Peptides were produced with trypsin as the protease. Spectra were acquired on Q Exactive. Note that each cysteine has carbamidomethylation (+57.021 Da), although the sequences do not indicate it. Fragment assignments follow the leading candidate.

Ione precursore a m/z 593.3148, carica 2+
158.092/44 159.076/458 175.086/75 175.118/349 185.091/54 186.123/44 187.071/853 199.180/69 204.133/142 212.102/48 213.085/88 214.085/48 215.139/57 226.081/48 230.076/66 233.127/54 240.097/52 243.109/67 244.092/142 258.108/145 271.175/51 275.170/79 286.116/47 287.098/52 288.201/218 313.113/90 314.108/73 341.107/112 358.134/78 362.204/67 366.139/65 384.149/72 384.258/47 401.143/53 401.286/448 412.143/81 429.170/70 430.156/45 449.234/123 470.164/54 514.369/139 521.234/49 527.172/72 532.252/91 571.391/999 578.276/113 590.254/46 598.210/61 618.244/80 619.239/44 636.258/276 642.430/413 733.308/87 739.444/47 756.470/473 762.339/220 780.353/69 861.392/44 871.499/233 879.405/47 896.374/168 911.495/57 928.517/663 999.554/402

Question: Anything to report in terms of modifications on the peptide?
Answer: No reportable modification.

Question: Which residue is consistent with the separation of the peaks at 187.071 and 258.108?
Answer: Observed 71.037, residue mass 71.037, matched to alanine (A).

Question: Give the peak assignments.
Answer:
y(1)-NH3: 158.092
a(2): 159.076
y(1): 175.118
b(2): 187.071
internal-DN: 230.076
b(3)-H2O: 240.097
internal-NAG: 243.109
internal-AGD: 244.092
b(3): 258.108
y(2)-NH3: 271.175
internal-GDN: 287.098
y(2): 288.201
internal-AGDN: 358.134
y(3)-NH3: 384.258
y(3): 401.286
b(5)-H2O: 412.143
b(5): 430.156
y(4): 514.369
b(6)-NH3: 527.172
y(5): 571.391
b(7)-NH3: 598.210
y(6): 642.430
y(7)-NH3: 739.444
y(7): 756.470
y(8): 871.499
y(9)-NH3: 911.495
y(9): 928.517
y(10): 999.554

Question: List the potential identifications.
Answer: GEAGDNAGILLR 0.99